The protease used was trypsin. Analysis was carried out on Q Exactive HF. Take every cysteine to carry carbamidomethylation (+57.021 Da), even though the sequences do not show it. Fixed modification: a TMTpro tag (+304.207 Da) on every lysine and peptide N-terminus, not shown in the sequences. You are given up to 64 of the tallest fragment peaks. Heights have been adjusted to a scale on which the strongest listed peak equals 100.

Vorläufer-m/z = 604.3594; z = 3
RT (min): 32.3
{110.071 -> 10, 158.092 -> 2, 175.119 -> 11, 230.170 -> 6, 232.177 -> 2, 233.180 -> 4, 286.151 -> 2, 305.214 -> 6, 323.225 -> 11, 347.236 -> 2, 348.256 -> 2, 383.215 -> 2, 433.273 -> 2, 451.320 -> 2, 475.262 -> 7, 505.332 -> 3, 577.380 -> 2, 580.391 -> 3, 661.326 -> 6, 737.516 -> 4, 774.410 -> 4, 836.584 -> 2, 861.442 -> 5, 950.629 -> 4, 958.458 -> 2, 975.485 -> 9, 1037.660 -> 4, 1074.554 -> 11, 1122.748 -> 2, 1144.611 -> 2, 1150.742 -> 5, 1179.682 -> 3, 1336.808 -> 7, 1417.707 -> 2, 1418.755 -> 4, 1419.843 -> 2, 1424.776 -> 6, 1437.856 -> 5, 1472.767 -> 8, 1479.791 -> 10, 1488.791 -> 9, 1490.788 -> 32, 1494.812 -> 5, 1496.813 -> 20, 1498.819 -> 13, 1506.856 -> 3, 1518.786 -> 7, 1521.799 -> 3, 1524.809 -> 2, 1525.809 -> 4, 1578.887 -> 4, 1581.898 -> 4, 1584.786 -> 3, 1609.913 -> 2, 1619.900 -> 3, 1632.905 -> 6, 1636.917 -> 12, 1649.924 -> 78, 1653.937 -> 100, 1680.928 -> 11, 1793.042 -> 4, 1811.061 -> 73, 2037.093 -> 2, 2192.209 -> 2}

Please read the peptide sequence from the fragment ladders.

Precursor at m/z 604.3594 and 3+, hence neutral mass 1810.056 Da.

y ions in order from the C-terminus, measured from water plus a proton (19.018):
y1 175.119: +156.101 = R
y ion 475.262: +300.143 = a stretch of undetermined residues
y ion 661.326: +186.064 = perhaps W, or A + D, or E + G (order unknown)
y ion 774.410: +113.084 = L/I
y ion 861.442: +87.032 = S
y ion 975.485: +114.043 = N
y ion 1074.554: +99.069 = V
What remains between the final y ion and the whole peptide (MH+)? 736.51 = K(+304.21) with the terminal +304.21

We read the b series from the N-terminus, starting from a proton (1.007):
b1 737.516: +736.509 = K(+304.21) with the terminal +304.21
b2 836.584: +99.068 = V
b3 950.629: +114.045 = N
b4 1037.660: +87.031 = S
b5 1150.742: +113.082 = L/I
b ion 1336.808: +186.066 = perhaps W, or A + D, or E + G (order unknown)
b ion 1437.856: +101.048 = T
Remainder from the last b ion to MH+ minus water: 355.20 = a stretch of undetermined residues

From b 1437.856, y 175.119 and the neutral mass: 199.10 = perhaps A + Q (order unknown)

That gives KVNSL<186.066>T<199.10>R; these steps do not settle the rest. I and L are not distinguished.

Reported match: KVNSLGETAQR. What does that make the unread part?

186.066: GE, 186.064 by calculation
199.10: AQ, 199.096 by calculation
Its calculated mass is 1810.056 Da, and the precursor gives 1810.056.

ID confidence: 99%
Fragment matches: 158.09: y1-NH3, 175.12: y1, 286.15: y2-NH3, 305.21: whole tag, 475.26: y4, 661.33: y6, 737.52: b1, 774.41: y7, 836.58: b2, 861.44: y8, 950.63: b3, 958.46: y9-NH3, 975.49: y9, 1037.66: b4, 1074.55: y10, 1122.75: a5, 1150.74: b5, 1336.81: b7, 1419.84: b8-H2O, 1437.86: b8, 1811.06: parent